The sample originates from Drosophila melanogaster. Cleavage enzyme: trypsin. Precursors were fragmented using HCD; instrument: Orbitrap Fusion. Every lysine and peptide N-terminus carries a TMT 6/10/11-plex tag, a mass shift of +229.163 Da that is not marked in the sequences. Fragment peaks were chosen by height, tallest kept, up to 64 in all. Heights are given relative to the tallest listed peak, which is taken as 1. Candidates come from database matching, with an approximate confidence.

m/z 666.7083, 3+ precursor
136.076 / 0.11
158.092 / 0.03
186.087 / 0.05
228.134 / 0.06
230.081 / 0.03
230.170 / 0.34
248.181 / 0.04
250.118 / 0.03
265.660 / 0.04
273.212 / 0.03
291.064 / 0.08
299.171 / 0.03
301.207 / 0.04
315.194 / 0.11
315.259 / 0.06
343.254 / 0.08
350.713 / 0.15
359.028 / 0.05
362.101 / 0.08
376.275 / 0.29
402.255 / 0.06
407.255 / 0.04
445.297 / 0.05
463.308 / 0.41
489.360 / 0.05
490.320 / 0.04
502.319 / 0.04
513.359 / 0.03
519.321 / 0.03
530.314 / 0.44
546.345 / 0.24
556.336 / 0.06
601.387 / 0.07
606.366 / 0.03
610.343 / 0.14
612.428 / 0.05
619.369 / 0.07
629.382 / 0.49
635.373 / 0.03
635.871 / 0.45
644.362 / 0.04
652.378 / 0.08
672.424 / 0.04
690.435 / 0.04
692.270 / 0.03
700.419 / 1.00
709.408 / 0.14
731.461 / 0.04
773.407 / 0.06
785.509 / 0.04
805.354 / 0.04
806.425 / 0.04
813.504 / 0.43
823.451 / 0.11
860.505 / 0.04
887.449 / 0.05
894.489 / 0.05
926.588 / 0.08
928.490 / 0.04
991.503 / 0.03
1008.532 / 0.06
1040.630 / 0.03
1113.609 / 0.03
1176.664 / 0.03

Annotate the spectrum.
- 376.275: y1
- 463.308: y2
- 610.343: y3
- 773.407: y4
- 887.449: y5
- 301.207: b1
- 402.255: b2
- 530.314: b3
- 629.382: b4
- 700.419: b5
- 813.504: b6
- 926.588: b7
- 1040.630: b8
- 445.297: y2-H2O
- 546.345: y3-CH4SO
- 709.408: y4-CH4SO
- 823.451: y5-CH4SO
- 894.489: y6-CH4SO
- 1008.532: y7-CH4SO
- 273.212: a1
- 502.319: a3
- 601.387: a4
- 672.424: a5
- 785.509: a6
- 158.092: internal NA-CO
- 186.087: internal NA
- 228.134: internal QV
- 299.171: internal QVA
- 136.076: immonium Y
- 230.170: whole tag

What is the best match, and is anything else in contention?
ATQVAILNANYM[Oxidation]SK
ID confidence: 99%

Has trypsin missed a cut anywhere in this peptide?
None present.

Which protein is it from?
Glycine cleavage system P protein (Gldc, Q9VH09), residues 804 to 817.